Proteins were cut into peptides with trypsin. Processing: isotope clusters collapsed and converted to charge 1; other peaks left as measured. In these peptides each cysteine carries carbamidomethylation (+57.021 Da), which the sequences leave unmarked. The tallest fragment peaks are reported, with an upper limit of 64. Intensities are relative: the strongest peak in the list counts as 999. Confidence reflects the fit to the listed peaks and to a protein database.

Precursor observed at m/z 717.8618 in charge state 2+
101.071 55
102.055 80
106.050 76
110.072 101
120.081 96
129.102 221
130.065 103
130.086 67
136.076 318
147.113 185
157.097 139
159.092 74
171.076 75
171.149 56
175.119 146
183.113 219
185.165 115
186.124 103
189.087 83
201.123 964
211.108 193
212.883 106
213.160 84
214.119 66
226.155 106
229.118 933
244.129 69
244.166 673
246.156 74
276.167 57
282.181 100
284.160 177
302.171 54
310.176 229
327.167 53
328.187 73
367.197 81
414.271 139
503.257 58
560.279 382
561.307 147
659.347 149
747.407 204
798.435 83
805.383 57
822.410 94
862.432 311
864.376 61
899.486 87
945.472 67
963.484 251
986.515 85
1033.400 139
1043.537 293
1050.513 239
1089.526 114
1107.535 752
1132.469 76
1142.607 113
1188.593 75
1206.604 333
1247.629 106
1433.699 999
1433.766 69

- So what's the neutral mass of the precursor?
  Using (m/z − 1.00728) × 2, the mass is 1433.709 Da.

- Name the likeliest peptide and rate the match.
  EVVGSTDSVM(+15.99)GLPK (0.99)

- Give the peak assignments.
  a_1: 102.055
y_1-H2O: 129.102
y_1-NH3: 130.086
y_1: 147.113
internal VG: 157.097
internal ST-H2O: 171.076
internal ST: 189.087
a_2: 201.123
b_2-H2O: 211.108
y_2-H2O: 226.155
b_2: 229.118
internal VGS: 244.129
y_2: 244.166
b_3-H2O: 310.176
b_3: 328.187
b_4-H2O: 367.197
y_4: 414.271
y_5: 561.307
y_7: 747.407
y_8-CH4SO: 798.435
y_8: 862.432
y_9-CH4SO: 899.486
y_9-H2O: 945.472
y_9: 963.484
y_10-CH4SO: 986.515
y_11-CH4SO: 1043.537
y_10: 1050.513
y_11-H2O: 1089.526
y_11: 1107.535
y_12-CH4SO: 1142.607
y_12-H2O: 1188.593
y_12: 1206.604

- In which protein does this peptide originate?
  Maf-like protein DDB_G0281937 isoform X1 (LOC104212633, A0A1U7VD74, Nicotiana sylvestris), residues 208 to 221 (shared; other genes: 2).